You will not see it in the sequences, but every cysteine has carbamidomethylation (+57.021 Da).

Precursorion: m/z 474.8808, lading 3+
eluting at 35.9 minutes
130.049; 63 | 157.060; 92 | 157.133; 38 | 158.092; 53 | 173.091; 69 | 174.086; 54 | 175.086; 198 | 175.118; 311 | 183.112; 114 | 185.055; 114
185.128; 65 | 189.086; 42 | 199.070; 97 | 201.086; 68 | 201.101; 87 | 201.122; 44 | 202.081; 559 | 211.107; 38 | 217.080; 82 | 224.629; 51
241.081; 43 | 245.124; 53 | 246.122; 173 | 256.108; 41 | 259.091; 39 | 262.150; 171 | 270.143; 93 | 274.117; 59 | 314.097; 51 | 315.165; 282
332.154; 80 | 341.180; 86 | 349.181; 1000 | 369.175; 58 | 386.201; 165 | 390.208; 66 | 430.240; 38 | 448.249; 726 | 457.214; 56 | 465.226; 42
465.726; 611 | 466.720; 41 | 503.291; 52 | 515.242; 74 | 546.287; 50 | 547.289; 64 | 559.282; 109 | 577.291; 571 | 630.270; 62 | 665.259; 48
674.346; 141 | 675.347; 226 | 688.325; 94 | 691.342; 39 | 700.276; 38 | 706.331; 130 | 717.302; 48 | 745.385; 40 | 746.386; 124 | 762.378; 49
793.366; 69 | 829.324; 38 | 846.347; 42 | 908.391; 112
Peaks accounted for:
LA-CO internal 157.133
y1-NH3 158.092
AE-CO internal 173.091
a2 174.086
y1 175.118
b2-NH3 185.055
LA internal 185.128
SE-CO internal 189.086
SE-H2O internal 199.070
AE internal 201.086
b2 202.081
SE internal 217.080
y4(2+) 224.629
EE-H2O internal 241.081
y2-NH3 245.124
EE internal 259.091
y2 262.150
b3 315.165
y3-NH3 332.154
y3 349.181
b4-NH3 369.175
b4 386.201
y4-H2O 430.240
y4 448.249
b5 515.242
y5-H2O 559.282
y5 577.291
b6 630.270
y6-H2O 688.325
b7-NH3 700.276
y6 706.331
b7 717.302
y7 793.366
b8-NH3 829.324
b8 846.347
y8 908.391
Shortlist:
- SNLAEDSEEVSSR 99%
Modifications: none
Bonds covered: 11 of 12
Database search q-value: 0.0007
Neutral mass: 1421.621 Da
Stretches of unproven order: S1-N2

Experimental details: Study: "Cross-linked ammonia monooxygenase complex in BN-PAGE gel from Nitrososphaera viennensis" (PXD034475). Organism: Nitrososphaera viennensis EN76. Enzyme used for proteolysis: trypsin. Fragmentation: HCD; instrument: Q Exactive HF.